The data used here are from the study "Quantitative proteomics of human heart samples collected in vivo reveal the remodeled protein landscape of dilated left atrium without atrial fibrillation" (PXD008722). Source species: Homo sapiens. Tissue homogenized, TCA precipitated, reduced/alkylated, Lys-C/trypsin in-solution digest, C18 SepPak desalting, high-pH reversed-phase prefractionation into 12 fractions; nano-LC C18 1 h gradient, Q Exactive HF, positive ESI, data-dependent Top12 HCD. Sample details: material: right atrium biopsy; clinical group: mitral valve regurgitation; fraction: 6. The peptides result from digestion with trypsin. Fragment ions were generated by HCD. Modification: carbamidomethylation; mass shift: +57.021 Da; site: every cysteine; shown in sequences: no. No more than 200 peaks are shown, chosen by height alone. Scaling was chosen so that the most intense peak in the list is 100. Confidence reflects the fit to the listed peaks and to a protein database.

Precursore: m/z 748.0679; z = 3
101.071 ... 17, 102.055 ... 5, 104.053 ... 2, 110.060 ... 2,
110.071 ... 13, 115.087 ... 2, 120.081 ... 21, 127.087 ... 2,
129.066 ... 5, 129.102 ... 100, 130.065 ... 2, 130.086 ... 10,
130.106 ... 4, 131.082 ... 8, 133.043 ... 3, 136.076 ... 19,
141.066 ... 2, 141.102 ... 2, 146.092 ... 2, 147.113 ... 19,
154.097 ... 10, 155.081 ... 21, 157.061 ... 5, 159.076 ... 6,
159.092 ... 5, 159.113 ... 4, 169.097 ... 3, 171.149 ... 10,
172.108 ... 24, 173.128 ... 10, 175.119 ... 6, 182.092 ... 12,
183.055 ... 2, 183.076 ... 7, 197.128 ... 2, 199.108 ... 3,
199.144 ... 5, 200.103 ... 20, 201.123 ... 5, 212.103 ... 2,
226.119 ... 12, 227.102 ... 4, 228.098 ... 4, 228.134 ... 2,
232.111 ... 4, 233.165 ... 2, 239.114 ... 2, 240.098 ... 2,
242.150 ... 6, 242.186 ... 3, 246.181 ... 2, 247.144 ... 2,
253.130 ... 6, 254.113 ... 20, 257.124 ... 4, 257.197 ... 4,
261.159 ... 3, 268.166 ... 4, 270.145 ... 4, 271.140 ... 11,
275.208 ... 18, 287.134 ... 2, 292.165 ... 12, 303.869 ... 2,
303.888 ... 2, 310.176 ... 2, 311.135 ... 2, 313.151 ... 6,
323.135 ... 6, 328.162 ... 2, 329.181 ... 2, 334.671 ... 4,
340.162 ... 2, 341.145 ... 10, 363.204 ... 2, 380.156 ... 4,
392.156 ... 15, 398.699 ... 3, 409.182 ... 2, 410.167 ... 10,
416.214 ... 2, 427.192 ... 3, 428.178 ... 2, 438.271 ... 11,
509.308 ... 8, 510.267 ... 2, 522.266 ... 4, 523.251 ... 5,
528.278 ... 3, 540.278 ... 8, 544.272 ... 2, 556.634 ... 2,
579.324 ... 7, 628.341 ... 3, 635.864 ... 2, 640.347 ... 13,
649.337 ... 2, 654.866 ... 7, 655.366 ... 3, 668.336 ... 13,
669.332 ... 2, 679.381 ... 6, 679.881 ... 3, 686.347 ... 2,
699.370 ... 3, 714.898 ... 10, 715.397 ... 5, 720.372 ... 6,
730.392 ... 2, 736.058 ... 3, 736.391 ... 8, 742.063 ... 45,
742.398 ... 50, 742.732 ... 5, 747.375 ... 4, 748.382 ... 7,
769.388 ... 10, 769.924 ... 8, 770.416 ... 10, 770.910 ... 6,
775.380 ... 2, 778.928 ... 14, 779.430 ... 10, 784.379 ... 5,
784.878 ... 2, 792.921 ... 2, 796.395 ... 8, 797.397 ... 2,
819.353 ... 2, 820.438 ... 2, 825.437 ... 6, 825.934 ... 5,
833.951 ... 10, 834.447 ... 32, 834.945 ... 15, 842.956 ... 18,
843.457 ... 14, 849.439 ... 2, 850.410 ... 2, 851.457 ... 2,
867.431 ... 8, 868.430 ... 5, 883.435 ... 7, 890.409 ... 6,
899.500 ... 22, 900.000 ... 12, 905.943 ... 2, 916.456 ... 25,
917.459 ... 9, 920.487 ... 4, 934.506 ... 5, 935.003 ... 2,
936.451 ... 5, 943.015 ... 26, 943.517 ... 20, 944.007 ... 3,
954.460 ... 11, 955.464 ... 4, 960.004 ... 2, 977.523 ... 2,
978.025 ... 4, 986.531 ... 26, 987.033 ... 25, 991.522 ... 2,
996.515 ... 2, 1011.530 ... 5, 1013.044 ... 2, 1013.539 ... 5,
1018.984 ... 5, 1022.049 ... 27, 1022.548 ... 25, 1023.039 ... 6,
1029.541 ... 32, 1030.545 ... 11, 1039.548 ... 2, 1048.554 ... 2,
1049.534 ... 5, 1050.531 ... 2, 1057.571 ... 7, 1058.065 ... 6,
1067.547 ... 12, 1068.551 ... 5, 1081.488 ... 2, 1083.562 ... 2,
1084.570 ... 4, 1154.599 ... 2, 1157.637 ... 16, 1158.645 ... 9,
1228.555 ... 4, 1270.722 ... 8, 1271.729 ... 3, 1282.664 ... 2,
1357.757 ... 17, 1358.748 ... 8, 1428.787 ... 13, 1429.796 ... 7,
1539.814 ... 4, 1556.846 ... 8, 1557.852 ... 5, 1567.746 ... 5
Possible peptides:
1. QAASSLQQASLKLFEMAYKK (very strong)
Modified residues: none | Chemical formula: C100H164N26O30S | Calculated monoisotopic mass: 2241.1827 Da | Explained intensity: 75% | Bond coverage: 19 of 19 | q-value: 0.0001 | Protein: Stress-70 protein, mitochondrial (HSPA9, P38646) | Residues: 635-654 | Taxon: Homo sapiens | Measured neutral mass: 2241.182 Da | Order not shown by the fragments: none
Peak assignments: {"147.11": "y1", "275.21": "y2", "438.27": "y3", "509.31": "y4", "640.35": "y5", "769.39": "y6", "916.46": "y7", "1029.54": "y8", "1157.64": "y9", "579.32": "y9++", "1270.72": "y10", "635.86": "y10++", "1357.76": "y11", "679.38": "y11++", "1428.79": "y12", "714.90": "y12++", "1556.85": "y13", "778.93": "y13++", "842.96": "y14++", "899.50": "y15++", "943.02": "y16++", "986.53": "y17++", "1022.05": "y18++", "1057.57": "y19++", "200.10": "b2", "271.14": "b3", "686.35": "b7", "129.10": "y1-H2O", "130.09": "y1-NH3", "257.20": "y2-H2O", "1011.53": "y8-H2O", "1539.81": "y13-NH3", "769.92": "y13-H2O++", "770.42": "y13-NH3++", "833.95": "y14-H2O++", "834.45": "y14-NH3++", "934.51": "y16-NH3++", "977.52": "y17-H2O++", "978.03": "y17-NH3++", "1013.04": "y18-H2O++", "1013.54": "y18-NH3++", "182.09": "b2-H2O", "183.08": "b2-NH3", "253.13": "b3-H2O", "254.11": "b3-NH3", "340.16": "b4-H2O", "341.15": "b4-NH3", "427.19": "b5-H2O", "428.18": "b5-NH3", "540.28": "b6-H2O", "668.34": "b7-H2O", "796.40": "b8-H2O", "954.46": "b10-H2O", "1067.55": "b11-H2O", "654.87": "b13-H2O++", "792.92": "b15-H2O++", "1039.55": "b19-H2O++", "101.07": "a1", "172.11": "a2", "742.06": "parent-H2O+++", "131.08": "int(AS-CO)", "141.07": "int(AS-H2O)", "159.08": "int(AS)", "173.13": "int(SL-CO)", "201.12": "int(SL)", "233.17": "int(LF-CO)", "242.15": "int(LQ)", "242.19": "int(LK)", "257.12": "int(QQ)", "261.16": "int(LF)", "287.13": "int(QAS)", "292.17": "int(YK)", "328.16": "int(QQA)", "329.18": "int(SLQ)", "363.20": "int(AYK)", "416.21": "int(SSLQ)", "102.06": "imm E", "104.05": "imm M", "120.08": "imm F", "136.08": "imm Y", "130.11": "y1-H2O isotope", "655.37": "b13-H2O++ isotope", "679.88": "y11++ isotope", "715.40": "y12++ isotope", "742.40": "parent-H2O+++ isotope", "742.73": "parent-H2O+++ 2nd isotope", "779.43": "y13++ isotope", "797.40": "b8-H2O isotope", "834.95": "y14-NH3++ isotope", "843.46": "y14++ isotope", "900.00": "y15++ isotope", "917.46": "y7 isotope", "935.00": "y16-NH3++ isotope", "943.52": "y16++ isotope", "955.46": "b10-H2O isotope", "987.03": "y17++ isotope", "1022.55": "y18++ isotope", "1030.55": "y8 isotope", "1058.07": "y19++ isotope", "1068.55": "b11-H2O isotope", "1158.65": "y9 isotope", "1271.73": "y10 isotope", "1429.80": "y12 isotope", "1557.85": "y13 isotope"}